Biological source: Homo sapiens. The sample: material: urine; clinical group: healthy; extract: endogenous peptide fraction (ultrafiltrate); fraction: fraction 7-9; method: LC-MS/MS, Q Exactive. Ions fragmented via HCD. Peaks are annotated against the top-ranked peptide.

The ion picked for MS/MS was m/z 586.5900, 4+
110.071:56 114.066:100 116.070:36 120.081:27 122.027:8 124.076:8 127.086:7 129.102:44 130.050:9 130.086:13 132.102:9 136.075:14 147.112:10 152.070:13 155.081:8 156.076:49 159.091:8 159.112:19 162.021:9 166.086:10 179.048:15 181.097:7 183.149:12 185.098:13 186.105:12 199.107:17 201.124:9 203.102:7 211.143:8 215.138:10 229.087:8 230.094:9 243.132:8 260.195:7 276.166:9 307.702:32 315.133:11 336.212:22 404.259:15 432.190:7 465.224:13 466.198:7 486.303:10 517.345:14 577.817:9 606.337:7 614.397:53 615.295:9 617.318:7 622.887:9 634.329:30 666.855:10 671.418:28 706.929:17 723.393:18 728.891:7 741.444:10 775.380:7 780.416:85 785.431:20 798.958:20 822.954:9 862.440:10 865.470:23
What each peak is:
120.081,imm(F)
129.102,y1-H2O
130.086,y1-NH3
147.112,y1
307.702,y5 2+
336.212,y6 2+
404.259,y3
517.345,y4
606.337,a6
614.397,y5
617.318,b11 2+
634.329,b6
666.855,b12 2+
671.418,y6
723.393,b13 2+
741.444,y13 2+
780.416,b14 2+
798.958,y14 2+
862.440,b8
865.470,b16 2+
Assignment: FRSGSVIDQSRVLNLGPITRK - 99%
Modified residues: none; Theoretical neutral mass: 2342.3183 Da; Precursor mass error: +5.4 ppm; Share of listed intensity explained: 42%; Protein: Uromodulin (UMOD, P07911); Observed mass: 2342.331 Da; Residues the ladder does not order: F1-V6, Q9-R11, T19-R20